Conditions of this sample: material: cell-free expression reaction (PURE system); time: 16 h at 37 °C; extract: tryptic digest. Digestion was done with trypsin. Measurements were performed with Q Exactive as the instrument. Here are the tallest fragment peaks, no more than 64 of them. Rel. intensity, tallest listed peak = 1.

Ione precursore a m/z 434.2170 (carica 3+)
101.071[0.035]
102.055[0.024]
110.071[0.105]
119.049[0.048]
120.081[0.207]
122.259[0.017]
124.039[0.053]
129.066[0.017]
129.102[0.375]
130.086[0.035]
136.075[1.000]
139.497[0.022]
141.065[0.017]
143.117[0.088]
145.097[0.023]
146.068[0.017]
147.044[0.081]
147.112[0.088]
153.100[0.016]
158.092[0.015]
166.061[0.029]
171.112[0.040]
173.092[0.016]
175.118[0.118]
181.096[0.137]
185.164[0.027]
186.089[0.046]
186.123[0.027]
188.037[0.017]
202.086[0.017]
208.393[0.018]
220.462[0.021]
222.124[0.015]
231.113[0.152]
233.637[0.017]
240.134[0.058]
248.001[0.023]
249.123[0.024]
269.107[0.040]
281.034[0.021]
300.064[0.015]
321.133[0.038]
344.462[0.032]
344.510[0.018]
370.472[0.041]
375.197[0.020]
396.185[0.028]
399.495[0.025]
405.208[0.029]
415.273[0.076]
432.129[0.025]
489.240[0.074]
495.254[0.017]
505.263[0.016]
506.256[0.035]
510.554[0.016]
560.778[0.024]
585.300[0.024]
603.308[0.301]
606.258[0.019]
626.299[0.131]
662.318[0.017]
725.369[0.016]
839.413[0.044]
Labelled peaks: y1 at 175.118, y3 at 375.197, y4 at 489.240, y5 at 626.299, y6 at 725.369, y7 at 839.413, y9²⁺ at 505.263, y1-NH3 at 158.092, y10-NH3²⁺ at 560.778, imm(Q) at 101.071, imm(E) at 102.055, imm(H) at 110.071, imm(Y) at 136.075
Sequence: YQGINVHNAER
Conf.: good
Modified residues: none; Formula: C55H85N19O18; Calculated monoisotopic mass: 1299.6320 Da; Mass error: -2.2 ppm; Bonds covered: 7 of 10; Protein match: Glycerol-3-phosphate acyltransferase (plsB, P58130); Observed mass: 1299.629 Da; Cleavage: one end was not made by the enzyme